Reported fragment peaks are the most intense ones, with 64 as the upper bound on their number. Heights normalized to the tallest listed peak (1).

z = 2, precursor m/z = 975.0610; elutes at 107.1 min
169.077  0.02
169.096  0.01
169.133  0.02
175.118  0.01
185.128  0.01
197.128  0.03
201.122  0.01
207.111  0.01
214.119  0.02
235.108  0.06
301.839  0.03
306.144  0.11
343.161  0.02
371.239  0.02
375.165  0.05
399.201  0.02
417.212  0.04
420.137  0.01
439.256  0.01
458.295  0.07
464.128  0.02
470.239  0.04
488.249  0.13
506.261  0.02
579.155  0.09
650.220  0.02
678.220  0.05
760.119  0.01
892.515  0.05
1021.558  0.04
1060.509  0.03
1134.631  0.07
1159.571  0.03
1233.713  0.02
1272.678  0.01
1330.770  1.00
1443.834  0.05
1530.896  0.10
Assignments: y1 +R 175.118; y7 892.515; y8 +E 1021.558; y9 +L 1134.631; y10 +V 1233.713; y11 +P 1330.770; y12 +L 1443.834; y13 +S 1530.896; b2 +SF 235.108; b3 +A 306.144; b5 +LS 506.261; b5-H2O 488.249; a2 207.111; internal PV-CO 169.133; internal AL 185.128; internal PV 197.128; internal LS 201.122; internal PVLE 439.256
Candidate peptides:
1. SFALSLPVLEYQTLVLR - firm, 99%
Error: +2.1 ppm | Bonds covered: 10 of 16 | Source protein: Coatomer subunit beta' (SMACR_03013, A0A8S8ZFS9) | Residues: 586-602 | Taxon: Sordaria macrospora | Measured neutral mass: 1948.107 Da | Specificity: one end was not made by the enzyme | Order not shown by the fragments: S1-F2, Y11-L16

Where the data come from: The sample analysed here came from Sordaria macrospora. The sample: strain: R19027 (wild type); genotype: wild type; genome: PRJNA391581; material: mycelium; time: 7 days; medium: BMM liquid medium; method: trypsin digestion, pH 8. Enzymatic digestion was performed using trypsin.